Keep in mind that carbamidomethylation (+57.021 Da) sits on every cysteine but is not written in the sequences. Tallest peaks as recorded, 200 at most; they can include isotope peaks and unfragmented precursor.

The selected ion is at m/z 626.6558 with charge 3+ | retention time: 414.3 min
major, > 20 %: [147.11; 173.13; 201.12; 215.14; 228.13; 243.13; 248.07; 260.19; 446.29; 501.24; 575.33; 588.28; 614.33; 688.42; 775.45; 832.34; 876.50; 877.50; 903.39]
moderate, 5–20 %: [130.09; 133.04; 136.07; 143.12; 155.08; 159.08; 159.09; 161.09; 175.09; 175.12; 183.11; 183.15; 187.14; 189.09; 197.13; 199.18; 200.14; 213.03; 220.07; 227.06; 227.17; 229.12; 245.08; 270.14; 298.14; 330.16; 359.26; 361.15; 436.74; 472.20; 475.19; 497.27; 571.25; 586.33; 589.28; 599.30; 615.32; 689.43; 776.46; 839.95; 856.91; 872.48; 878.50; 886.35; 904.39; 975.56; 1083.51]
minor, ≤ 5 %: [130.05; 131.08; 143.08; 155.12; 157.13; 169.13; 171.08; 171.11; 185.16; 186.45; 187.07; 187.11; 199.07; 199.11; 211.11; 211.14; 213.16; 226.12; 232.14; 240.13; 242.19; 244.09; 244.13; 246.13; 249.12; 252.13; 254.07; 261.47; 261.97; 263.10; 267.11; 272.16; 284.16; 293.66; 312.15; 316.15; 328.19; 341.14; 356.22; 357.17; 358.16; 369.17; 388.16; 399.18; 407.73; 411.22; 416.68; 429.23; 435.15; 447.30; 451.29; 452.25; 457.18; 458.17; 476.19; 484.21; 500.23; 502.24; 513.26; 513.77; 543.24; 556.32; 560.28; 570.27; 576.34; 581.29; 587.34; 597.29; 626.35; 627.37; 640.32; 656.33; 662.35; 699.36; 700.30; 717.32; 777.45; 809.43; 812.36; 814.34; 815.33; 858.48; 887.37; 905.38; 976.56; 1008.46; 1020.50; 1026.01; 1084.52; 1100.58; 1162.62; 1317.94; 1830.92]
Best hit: SCINIEDAVTSIESVLK (high, 99%)
Modified residues: only the fixed ones
Molecular formula: C79H136N20O30S
Monoisotopic mass: 1876.9452 Da
Error: +0.2 ppm
Backbone bonds with an ion: 15 of 16
Source protein: Vinculin (TRIADDRAFT_52110, B3RLT1)
Measured neutral mass: 1876.946 Da
Order not fixed by the main ion series: S1-C2
Peak assignments:
mz,ion
876.50,y8
775.45,y7
248.07,b2
877.50,y8 13C
147.11,y1
575.33,y5
688.42,y6
588.28,b5
173.13,int VT-CO
446.29,y4
228.13,int IN
215.14,y4-NH3++
260.19,y2
201.12,int VT
903.39,b8
832.34,b7
243.13,int IE
776.46,y7 13C
130.09,y1-NH3
475.19,b4
200.14,int IN-CO
975.56,y9
183.11,int VT-H2O
245.08,int ED
161.09,int TS-CO
227.06,int ED-H2O
359.26,y3
189.09,int TS
133.04,immonium C(cam)
143.12,int AV-CO
330.16,int SIE
220.07,a2
571.25,b5-NH3
472.20,int NIED
159.08,int DA-CO
886.35,b8-NH3
904.39,b8 13C
689.43,y6 13C
298.14,int ESV-H2O
589.28,b5 13C
878.50,y8 13C2
361.15,b3
312.15,int SIE-H2O
358.16,int IED
976.56,y9 13C
560.28,a5
429.23,int IESV
447.30,y4 13C
171.11,int AV
187.07,int DA
242.19,y2-H2O
717.32,b6
171.08,int TS-H2O
576.34,y5 13C
814.34,b7-H2O
458.17,b4-NH3
457.18,b4-H2O
700.30,b6-NH3
185.16,int VL-CO
858.48,y8-H2O
570.27,b5-H2O
316.15,int ESV
187.11,int SV
213.16,int VL
357.17,int NIE

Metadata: The sample is from Trichoplax sp. H2. Metaproteomics of whole Trichoplax H2 animals hosting two intracellular bacterial symbionts. Pooled samples of 10 or 30 individuals were analysed to characterise symbiont physiology. No experimental contrast between conditions is designed. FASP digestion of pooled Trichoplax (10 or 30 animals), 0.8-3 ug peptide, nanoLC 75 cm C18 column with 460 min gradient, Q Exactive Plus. Sample conditions: material: whole animals. The enzyme used for digestion was trypsin. Which fragmentation method? HCD.